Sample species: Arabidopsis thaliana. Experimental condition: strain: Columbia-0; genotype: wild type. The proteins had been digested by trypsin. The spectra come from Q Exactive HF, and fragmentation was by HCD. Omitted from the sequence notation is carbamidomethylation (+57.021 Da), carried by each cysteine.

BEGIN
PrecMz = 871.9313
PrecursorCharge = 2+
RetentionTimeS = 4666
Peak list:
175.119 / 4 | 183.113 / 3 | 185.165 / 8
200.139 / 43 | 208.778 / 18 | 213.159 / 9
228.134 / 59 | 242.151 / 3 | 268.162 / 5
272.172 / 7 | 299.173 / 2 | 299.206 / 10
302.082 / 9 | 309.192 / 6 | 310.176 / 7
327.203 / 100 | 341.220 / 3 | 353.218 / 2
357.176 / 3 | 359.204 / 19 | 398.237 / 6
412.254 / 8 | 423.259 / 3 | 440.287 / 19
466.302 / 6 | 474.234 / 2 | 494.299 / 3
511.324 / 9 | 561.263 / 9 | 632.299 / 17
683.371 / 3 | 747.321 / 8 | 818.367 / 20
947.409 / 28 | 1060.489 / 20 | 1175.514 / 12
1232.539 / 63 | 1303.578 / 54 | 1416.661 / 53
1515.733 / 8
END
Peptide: NLVLAGDIEADASDSPR
ID confidence: confident
PTMs: none; Chemical formula: C72H119N21O29; Theoretical neutral mass: 1741.8483 Da; Mass error: -0.1 ppm; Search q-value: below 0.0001; Order taken from the database: N1-L2
Ions assigned: y1 = 175.119 | internal LV-CO = 185.165 | a2 = 200.139 | internal LV = 213.159 | b2 = 228.134 | internal LAG = 242.151 | y2 = 272.172 | a3 = 299.206 | b3-H2O = 309.192 | b3-NH3 = 310.176 | b3 = 327.203 | internal VLAG = 341.220 | internal LAGD = 357.176 | y3 = 359.204 | b4-NH3 = 423.259 | b4 = 440.287 | y4 = 474.234 | b5-NH3 = 494.299 | b5 = 511.324 | y5 = 561.263 | y6 = 632.299 | b7 = 683.371 | y7 = 747.321 | y8 = 818.367 | y9 = 947.409 | y10 = 1060.489 | y11 = 1175.514 | y12 = 1232.539 | y13 = 1303.578 | y14 = 1416.661 | y15 = 1515.733